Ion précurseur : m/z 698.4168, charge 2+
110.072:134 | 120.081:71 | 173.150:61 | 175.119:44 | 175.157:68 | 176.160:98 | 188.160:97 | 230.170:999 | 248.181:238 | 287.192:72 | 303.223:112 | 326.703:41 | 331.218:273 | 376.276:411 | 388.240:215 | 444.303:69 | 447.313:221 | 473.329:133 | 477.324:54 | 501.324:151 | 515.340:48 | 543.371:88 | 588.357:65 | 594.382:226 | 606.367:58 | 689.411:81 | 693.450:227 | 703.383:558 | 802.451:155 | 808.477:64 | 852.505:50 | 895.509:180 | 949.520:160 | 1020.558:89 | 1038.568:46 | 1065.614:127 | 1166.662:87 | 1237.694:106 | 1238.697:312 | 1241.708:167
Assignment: (+229.16)-TGISDVFAK(+229.16) [secure, 99%]
Elemental formula: C58[13C]8H108N12[15N]2O18; Matched intensity: 70%; Bonds covered: 8 of 8; Protein match: Nucleolin (NCL, P19338); Protein's organism: Homo sapiens; Measured neutral mass: 1394.819 Da; Order taken from the database: none
Peak identities: intact tag at 230.170, b5 at 703.383, y1 at 376.276, b1 at 331.218, y4 at 693.450, y3 at 594.382, y2 at 447.313, b2 at 388.240, y6 at 895.509, b7 at 949.520, b6 at 802.451, b3 at 501.324, a3 at 473.329, y8 at 1065.614, a1 at 303.223, b8 at 1020.558, precursor-H2O++ at 689.411, imm F at 120.081, b4 at 588.357, y5 at 808.477

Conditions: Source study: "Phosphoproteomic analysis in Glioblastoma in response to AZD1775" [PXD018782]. Species: Homo sapiens. The peptides result from digestion with trypsin. The peptide ions were fragmented by HCD.